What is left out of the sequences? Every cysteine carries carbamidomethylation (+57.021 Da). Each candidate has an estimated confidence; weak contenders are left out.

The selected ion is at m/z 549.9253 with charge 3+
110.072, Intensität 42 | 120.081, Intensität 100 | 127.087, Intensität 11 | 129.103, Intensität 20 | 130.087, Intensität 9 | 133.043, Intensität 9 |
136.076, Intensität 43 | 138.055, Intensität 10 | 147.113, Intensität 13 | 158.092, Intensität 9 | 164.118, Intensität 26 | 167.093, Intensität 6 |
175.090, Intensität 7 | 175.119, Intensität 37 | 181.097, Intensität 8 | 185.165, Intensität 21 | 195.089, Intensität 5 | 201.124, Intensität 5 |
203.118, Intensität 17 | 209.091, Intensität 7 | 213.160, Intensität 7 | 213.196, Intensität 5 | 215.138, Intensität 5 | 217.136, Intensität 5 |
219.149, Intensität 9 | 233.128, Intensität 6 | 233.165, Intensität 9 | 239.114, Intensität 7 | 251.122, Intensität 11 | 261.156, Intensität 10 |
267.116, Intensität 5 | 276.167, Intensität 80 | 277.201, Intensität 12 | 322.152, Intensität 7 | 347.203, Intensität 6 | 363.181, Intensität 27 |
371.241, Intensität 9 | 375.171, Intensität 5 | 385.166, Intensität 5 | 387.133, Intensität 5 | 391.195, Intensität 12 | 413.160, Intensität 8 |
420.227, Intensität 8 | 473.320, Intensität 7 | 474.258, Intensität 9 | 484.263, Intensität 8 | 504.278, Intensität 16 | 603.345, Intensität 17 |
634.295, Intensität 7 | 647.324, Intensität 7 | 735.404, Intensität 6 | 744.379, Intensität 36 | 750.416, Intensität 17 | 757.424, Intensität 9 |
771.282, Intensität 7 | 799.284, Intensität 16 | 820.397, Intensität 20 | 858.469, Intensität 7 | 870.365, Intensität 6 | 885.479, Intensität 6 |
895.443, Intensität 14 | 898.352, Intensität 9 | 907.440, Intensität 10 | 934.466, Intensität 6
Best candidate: AM(+15.99)GHPCEVFVIDTR
Chance of being right: 0.99
PTMs: oxidation on M2 | Formula: C70H110N20O22S2 | Calculated monoisotopic mass: 1646.7545 Da | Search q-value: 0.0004 | Neutral mass: 1646.754 Da | Residues whose order the peaks leave open: A1-H4, P5-E7
Fragment assignments:
110.072, Intensität 42 immonium H | 120.081, Intensität 100 immonium F | 127.087, Intensität 11 n/a | 129.103, Intensität 20 n/a | 130.087, Intensität 9 n/a | 133.043, Intensität 9 immonium C(cam) |
136.076, Intensität 43 n/a | 138.055, Intensität 10 n/a | 147.113, Intensität 13 n/a | 158.092, Intensität 9 y1-NH3 | 164.118, Intensität 26 n/a | 167.093, Intensität 6 n/a |
175.090, Intensität 7 n/a | 175.119, Intensität 37 y1 | 181.097, Intensität 8 n/a | 185.165, Intensität 21 n/a | 195.089, Intensität 5 n/a | 201.124, Intensität 5 n/a |
203.118, Intensität 17 n/a | 209.091, Intensität 7 n/a | 213.160, Intensität 7 n/a | 213.196, Intensität 5 n/a | 215.138, Intensität 5 n/a | 217.136, Intensität 5 n/a |
219.149, Intensität 9 n/a | 233.128, Intensität 6 n/a | 233.165, Intensität 9 n/a | 239.114, Intensität 7 n/a | 251.122, Intensität 11 n/a | 261.156, Intensität 10 n/a |
267.116, Intensität 5 n/a | 276.167, Intensität 80 y2 | 277.201, Intensität 12 n/a | 322.152, Intensität 7 n/a | 347.203, Intensität 6 n/a | 363.181, Intensität 27 n/a |
371.241, Intensität 9 n/a | 375.171, Intensität 5 n/a | 385.166, Intensität 5 a4 | 387.133, Intensität 5 internal PCE | 391.195, Intensität 12 y3 | 413.160, Intensität 8 b4 |
420.227, Intensität 8 n/a | 473.320, Intensität 7 n/a | 474.258, Intensität 9 n/a | 484.263, Intensität 8 n/a | 504.278, Intensität 16 y4 | 603.345, Intensität 17 y5 |
634.295, Intensität 7 n/a | 647.324, Intensität 7 n/a | 735.404, Intensität 6 n/a | 744.379, Intensität 36 n/a | 750.416, Intensität 17 y6 | 757.424, Intensität 9 n/a |
771.282, Intensität 7 n/a | 799.284, Intensität 16 b7 | 820.397, Intensität 20 n/a | 858.469, Intensität 7 n/a | 870.365, Intensität 6 a8 | 885.479, Intensität 6 n/a |
895.443, Intensität 14 n/a | 898.352, Intensität 9 b8 | 907.440, Intensität 10 n/a | 934.466, Intensität 6 n/a

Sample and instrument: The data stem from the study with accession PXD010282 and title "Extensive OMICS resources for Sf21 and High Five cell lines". Organisms in this study: Spodoptera frugiperda and Trichoplusia ni. Recorded for this sample: strain: Sf21; material: cells; extract: tryptic peptides, high pH reversed-phase prefractionated; method: MaxQuant Andromeda peak list, HCD FTMS. Enzyme: trypsin. These are deconvoluted peaks, so an ion of higher charge, the precursor included, can appear at its 1+ m/z.